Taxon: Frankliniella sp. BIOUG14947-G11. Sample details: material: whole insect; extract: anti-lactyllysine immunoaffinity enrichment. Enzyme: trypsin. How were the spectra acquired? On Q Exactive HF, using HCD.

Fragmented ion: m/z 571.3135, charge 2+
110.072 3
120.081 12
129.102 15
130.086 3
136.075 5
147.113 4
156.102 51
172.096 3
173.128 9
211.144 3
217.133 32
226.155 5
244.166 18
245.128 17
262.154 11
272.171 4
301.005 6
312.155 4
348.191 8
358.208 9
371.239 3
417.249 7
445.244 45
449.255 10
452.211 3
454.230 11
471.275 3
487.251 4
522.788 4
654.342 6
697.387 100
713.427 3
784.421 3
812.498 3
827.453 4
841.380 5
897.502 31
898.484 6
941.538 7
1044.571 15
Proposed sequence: PFK(+72.02)PIENPK
Certainty: very likely, 90%
Other contenders: none
PTMs: lactylation on K3
Chemical formula: C54H84N12O15
Calculated monoisotopic mass: 1140.6179 Da
Error: -4.8 ppm
Bonds covered: 7 of 8
Neutral mass: 1140.612 Da
Residues whose order the peaks leave open: P4-I5
Interpreted peaks:
y6	697.387
b3	445.244
a2	217.133
y7	897.502
y2	244.166
b2	245.128
y1-H2O	129.102
y8	1044.571
imm. F	120.081
int(PIEN)	454.230
y7++	449.255
y3	358.208
int(FK(+72.02))	348.191
a3	417.249
y2-H2O	226.155
y4	487.251
y8++	522.788
y1	147.113
y1-NH3	130.086
b6	784.421
int(PI)	211.144